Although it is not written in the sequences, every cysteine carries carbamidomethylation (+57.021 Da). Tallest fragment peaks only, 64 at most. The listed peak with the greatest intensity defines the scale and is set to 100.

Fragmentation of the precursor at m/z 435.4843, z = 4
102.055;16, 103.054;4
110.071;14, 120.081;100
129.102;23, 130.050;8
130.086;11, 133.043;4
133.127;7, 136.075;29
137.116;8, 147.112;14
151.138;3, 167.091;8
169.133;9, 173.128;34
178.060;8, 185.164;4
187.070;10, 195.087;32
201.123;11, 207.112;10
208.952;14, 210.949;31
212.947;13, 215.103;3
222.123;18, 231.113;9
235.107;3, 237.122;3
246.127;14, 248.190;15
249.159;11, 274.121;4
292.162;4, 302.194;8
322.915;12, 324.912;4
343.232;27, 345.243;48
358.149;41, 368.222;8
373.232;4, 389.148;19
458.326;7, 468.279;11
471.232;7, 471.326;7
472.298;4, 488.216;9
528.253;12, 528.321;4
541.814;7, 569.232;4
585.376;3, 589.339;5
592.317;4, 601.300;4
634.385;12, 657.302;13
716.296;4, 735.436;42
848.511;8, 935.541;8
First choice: GHYLGEFSITYKPVK 0.99
PTMs: none | Elemental formula: C83H123N19O22 | Calculated mass: 1737.9090 Da | Mass error: -0.5 ppm | Backbone bonds with an ion: 12 of 14 | Source protein: Small ribosomal subunit protein uS19 (RPS15, P62841) | Position in protein: 113-127 | Neutral mass: 1737.908 Da
Fragment ions:
- 102.055: E immonium
- 110.071: H immonium
- 120.081: F immonium
- 129.102: y1-H2O
- 130.086: y1-NH3
- 136.075: Y immonium
- 147.112: y1
- 167.091: a2
- 173.128: int(SI-CO)
- 187.070: int(GE)
- 195.087: b2
- 201.123: int(SI)
- 207.112: int(FS-CO)
- 235.107: int(FS)
- 292.162: int(YK)
- 343.232: y3
- 358.149: b3
- 368.222: y6^2
- 468.279: y8^2
- 471.232: b4
- 471.326: y4
- 528.253: b5
- 541.814: y9^2
- 634.385: y5
- 735.436: y6
- 848.511: y7

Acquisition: organism=Homo sapiens. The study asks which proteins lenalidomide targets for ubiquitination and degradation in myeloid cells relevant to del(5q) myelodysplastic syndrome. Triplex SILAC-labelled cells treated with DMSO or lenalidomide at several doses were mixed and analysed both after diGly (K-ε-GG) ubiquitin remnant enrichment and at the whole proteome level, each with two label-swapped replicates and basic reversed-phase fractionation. Triplex SILAC-labelled cells treated with DMSO or lenalidomide; lysates digested, either anti-K-ε-GG (diGly) peptide enrichment or whole proteome; basic reversed-phase fractionation; LC-MS/MS on Q Exactive. Recorded for this sample: extract: diGly (K-epsilon-GG) ubiquitin remnant enrichment; method: triplex SILAC (light/medium/heavy), basic reversed-phase fractionation, Q Exactive; silac mix: light lenalidomide 1 uM, medium lenalidomide 0.1 uM, heavy DMSO; fraction: 6. Which fragmentation method? HCD.